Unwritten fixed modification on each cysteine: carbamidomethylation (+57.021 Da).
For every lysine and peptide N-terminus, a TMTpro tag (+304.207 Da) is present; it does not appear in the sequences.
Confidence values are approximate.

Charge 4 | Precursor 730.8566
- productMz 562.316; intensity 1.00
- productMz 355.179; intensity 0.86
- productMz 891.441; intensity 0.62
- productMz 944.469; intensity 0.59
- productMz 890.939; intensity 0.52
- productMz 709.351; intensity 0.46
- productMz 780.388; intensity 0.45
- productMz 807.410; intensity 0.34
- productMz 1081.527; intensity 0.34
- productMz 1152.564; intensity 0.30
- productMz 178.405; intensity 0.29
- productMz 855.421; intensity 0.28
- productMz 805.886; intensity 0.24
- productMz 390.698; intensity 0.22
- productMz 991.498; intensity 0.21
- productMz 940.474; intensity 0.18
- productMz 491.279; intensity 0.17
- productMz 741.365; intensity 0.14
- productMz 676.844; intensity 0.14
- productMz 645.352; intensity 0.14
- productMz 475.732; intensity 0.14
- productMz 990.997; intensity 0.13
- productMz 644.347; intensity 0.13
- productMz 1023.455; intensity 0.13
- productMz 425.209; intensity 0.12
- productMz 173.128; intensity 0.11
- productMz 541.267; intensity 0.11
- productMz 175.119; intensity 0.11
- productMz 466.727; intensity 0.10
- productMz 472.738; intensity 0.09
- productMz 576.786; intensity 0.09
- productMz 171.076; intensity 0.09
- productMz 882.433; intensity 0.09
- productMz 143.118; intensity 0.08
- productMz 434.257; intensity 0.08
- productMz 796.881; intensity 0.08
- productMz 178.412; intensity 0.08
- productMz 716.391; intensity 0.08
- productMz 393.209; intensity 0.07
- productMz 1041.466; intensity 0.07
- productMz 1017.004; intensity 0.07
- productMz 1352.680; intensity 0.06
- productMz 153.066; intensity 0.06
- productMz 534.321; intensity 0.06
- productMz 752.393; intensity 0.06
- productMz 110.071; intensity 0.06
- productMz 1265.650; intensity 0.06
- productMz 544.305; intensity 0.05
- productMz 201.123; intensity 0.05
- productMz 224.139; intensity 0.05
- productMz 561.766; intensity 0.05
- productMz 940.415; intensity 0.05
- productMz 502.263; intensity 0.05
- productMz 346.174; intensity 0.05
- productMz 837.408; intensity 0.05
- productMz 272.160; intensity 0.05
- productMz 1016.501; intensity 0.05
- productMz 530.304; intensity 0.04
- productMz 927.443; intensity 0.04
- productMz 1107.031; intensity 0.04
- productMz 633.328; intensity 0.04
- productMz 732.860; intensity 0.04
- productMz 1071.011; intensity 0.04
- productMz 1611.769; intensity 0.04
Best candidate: EGAM(ox)ACTVAVEESIAHHYNNQIR, firm
Modifications: oxidation on M4 | Chemical formula: C116[13C]7H195N35[15N]2O41S2 | Calculated monoisotopic mass: 2919.3928 Da | Mass error: +1.5 ppm | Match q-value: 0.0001 | Stretches of unproven order: N20-I22
Annotated peaks:
immonium H	110.071
int TV-CO	173.128
y(1)	175.119
int TV	201.123
int TVA	272.160
b(1)	434.257
y(7)++	472.738
b(2)	491.279
y(4)	530.304
a(3)	534.321
y(8)++	541.267
b(3)-H2O	544.305
b(3)	562.316
y(9)++	576.786
y(10)++	633.328
y(5)	644.347
b(4)-CH4SO	645.352
y(11)++	676.844
b(4)	709.351
b(5)-CH4SO	716.391
y(12)++	741.365
a(5)	752.393
b(5)	780.388
y(13)-H2O++	796.881
y(13)++	805.886
y(6)	807.410
y(14)++	855.421
y(15)-NH3++	882.433
y(15)++	890.939
y(15)++ isotope	891.441
y(7)-NH3	927.443
b(6)	940.415
y(16)++	940.474
y(7)	944.469
y(17)++	990.997
y(17)++ isotope	991.498
b(7)-H2O	1023.455
b(7)	1041.466
y(18)++	1071.011
y(8)	1081.527
y(9)	1152.564
y(10)	1265.650
y(11)	1352.680

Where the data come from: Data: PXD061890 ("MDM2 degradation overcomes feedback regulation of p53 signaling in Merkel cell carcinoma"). The sample analysed here came from Homo sapiens. Digestion: trypsin. Spectra were recorded on Orbitrap Fusion Lumos using HCD fragmentation.